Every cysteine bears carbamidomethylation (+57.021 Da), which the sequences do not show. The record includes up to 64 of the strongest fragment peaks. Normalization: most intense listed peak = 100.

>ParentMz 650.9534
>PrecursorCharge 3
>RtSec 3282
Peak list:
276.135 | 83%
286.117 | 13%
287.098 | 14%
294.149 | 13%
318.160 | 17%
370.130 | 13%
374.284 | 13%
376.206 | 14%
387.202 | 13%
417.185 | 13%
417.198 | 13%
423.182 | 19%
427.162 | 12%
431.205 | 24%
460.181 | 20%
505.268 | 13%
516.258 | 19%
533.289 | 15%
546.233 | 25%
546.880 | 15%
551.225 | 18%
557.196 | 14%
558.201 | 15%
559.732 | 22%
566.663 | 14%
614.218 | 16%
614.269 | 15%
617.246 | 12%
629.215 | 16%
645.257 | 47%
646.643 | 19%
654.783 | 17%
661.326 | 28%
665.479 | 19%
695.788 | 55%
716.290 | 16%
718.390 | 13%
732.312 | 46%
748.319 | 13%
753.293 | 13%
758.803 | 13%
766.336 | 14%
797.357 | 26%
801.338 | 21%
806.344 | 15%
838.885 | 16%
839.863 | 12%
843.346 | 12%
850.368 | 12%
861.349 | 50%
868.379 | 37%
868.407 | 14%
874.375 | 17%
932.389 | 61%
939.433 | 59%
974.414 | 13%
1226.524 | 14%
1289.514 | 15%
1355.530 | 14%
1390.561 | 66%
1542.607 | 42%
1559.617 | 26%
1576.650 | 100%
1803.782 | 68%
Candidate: FGAVWTGDNAAEWDHM[+15.9949]K (confident)
Modified residues: oxidation on M16
Theoretical neutral mass: 1949.8366 Da
Matched intensity: 53%
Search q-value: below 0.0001
Ion assignments: 1576.650 (y13+); 276.135 (b3+); 1803.782 (y16+); 1390.561 (y12+); 932.389 (y7+); 939.433 (y8-CH4SO+); 695.788 (y12++); 861.349 (y6+); 645.257 (y11++); 732.312 (y5+); 1559.617 (y13-NH3+); 797.357 (y6-CH4SO+); 546.233 (y4+); 431.205 (y3+); 460.181 (int. WTGD); 1289.514 (y11+); 287.098 (int. GDN); 294.149 (y2+); 387.202 (int. VWT); 843.346 (y6-H2O+)

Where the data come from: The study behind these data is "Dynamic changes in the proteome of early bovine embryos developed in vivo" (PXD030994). organism=Bos taurus. Digestion was done with trypsin. These spectra were measured on timsTOF Pro.